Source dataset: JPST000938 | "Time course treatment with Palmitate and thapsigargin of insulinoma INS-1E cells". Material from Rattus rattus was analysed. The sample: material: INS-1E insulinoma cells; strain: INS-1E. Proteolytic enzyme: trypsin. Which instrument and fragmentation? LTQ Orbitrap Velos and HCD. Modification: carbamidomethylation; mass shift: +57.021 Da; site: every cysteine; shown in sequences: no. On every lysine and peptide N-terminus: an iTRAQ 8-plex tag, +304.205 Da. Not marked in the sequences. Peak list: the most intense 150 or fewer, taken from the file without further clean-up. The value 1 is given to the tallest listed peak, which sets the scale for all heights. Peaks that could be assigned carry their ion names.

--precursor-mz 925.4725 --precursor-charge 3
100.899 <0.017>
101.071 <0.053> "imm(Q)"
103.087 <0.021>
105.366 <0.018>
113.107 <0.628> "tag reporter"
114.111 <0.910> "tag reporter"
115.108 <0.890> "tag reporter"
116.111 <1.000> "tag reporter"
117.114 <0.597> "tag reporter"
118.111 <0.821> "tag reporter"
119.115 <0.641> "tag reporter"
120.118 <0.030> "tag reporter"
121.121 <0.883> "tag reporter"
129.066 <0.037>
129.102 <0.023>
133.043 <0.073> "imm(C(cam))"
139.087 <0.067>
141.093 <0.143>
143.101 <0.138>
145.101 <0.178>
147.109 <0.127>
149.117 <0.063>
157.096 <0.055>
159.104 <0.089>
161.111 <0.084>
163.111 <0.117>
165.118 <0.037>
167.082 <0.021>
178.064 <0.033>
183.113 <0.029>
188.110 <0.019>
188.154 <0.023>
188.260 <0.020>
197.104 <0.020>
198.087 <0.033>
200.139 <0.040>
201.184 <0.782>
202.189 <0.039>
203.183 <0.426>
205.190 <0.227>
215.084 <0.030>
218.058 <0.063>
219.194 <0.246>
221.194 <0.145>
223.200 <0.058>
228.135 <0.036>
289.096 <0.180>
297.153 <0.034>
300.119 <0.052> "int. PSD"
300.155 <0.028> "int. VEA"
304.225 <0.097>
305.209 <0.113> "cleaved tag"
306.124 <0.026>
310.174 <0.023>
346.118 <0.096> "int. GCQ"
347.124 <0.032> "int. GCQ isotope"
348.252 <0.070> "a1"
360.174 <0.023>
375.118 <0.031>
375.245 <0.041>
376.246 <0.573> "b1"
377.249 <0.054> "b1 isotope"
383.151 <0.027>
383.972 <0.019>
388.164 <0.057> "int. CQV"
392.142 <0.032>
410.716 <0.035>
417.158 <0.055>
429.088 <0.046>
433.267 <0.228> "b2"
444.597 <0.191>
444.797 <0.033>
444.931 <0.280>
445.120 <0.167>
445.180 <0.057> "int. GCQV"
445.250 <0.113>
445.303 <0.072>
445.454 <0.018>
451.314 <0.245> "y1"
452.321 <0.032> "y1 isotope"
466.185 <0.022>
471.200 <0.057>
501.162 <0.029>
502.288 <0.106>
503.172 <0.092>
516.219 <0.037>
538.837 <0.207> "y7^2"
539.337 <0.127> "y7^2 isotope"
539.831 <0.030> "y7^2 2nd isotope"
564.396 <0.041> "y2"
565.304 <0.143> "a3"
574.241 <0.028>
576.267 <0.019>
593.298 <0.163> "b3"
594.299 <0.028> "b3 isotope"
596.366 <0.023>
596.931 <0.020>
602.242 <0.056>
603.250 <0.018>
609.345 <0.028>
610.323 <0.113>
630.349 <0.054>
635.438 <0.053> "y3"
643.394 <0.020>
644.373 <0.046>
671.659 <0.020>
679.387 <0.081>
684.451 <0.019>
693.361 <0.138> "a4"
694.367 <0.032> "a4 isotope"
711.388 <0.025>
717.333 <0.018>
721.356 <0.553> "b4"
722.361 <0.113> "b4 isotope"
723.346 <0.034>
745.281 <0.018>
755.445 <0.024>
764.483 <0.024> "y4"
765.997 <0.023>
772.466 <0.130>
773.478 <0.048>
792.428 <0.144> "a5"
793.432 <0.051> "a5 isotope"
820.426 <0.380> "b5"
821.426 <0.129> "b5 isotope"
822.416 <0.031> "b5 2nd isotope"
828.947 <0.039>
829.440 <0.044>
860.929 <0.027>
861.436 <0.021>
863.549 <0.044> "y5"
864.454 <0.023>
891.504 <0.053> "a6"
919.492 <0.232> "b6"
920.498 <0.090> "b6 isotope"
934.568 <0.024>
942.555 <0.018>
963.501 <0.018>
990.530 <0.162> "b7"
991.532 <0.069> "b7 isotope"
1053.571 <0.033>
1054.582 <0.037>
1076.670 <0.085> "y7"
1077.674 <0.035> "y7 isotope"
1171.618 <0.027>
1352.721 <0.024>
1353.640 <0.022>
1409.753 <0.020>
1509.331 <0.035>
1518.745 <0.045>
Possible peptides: {"AGCQVVAPSDM(ox)M(ox)DGRVEAIK": "very high"}
Modified residues: oxidation on M11 and oxidation on M12; Elemental formula: C101[13C]14H196N32[15N]2O38S3; Calculated mass: 2773.4022 Da; Cleavages seen: 13 of 19; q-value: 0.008; Observed mass: 2773.396 Da; Order taken from the database: P8-D13, G14-R15